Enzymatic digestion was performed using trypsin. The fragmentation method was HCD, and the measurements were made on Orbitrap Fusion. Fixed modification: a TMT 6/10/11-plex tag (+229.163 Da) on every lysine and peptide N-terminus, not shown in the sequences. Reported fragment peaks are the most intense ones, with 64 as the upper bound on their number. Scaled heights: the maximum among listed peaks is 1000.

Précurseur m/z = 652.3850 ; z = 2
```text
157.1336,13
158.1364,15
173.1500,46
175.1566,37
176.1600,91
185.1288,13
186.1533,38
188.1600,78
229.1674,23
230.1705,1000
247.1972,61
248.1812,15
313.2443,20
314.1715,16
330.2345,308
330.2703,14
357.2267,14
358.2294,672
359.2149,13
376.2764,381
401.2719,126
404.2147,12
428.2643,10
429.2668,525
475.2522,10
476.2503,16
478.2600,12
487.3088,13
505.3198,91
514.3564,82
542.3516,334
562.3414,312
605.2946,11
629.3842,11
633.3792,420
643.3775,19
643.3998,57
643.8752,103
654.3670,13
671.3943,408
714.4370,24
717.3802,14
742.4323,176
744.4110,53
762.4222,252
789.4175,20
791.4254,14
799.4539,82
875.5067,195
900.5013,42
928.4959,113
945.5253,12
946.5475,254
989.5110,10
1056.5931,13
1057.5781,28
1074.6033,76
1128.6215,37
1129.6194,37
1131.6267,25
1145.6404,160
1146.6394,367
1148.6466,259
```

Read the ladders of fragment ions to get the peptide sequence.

The precursor, m/z 652.3850 with charge state 2+, has neutral mass 1302.755 Da.

Reading the y ions from the C-terminus, with water plus a proton (19.018) as the start:
y1 376.2764: +357.2586 = K(+229.16)
y2 505.3198: +129.0434 = E
y3 562.3414: +57.0216 = G
y4 633.3792: +71.0378 = A
y5 762.4222: +129.0430 = E
y6 875.5067: +113.0845 = L/I
y7 946.5475: +71.0408 = A
The gap from the last y ion to the whole peptide (MH+) is 357.22, which corresponds to Q with the terminal +229.16

The b-ion series, read from the N-terminus, with a start of 1.007 (one proton):
b1 358.2294: +357.2221 = Q with the terminal +229.16
b2 429.2668: +71.0374 = A
b3 542.3516: +113.0848 = L/I
b4 671.3943: +129.0427 = E
b5 742.4323: +71.0380 = A
b6 799.4539: +57.0216 = G
b7 928.4959: +129.0420 = E
Delta (MH+ - H2O - last b): 357.26 = K(+229.16)

The match is the peptide QALEAGEK. Its calculated mass is 1302.755 Da. Note that the steps do not separate L from I.

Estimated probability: 99%
Peak assignments: 157.1336 int. AL-CO | 185.1288 int. AL | 230.1705 cleaved tag | 314.1715 int. ALE | 330.2345 a1+ | 358.2294 b1+ | 376.2764 y1+ | 401.2719 a2+ | 429.2668 b2+ | 487.3088 y2-H2O+ | 505.3198 y2+ | 514.3564 a3+ | 542.3516 b3+ | 562.3414 y3+ | 633.3792 y4+ | 643.3775 parent-H2O++ | 643.3998 a4+ | 643.8752 parent-NH3++ | 654.3670 b4-NH3+ | 671.3943 b4+ | 714.4370 a5+ | 742.4323 b5+ | 744.4110 y5-H2O+ | 762.4222 y5+ | 799.4539 b6+ | 875.5067 y6+ | 900.5013 a7+ | 928.4959 b7+ | 946.5475 y7+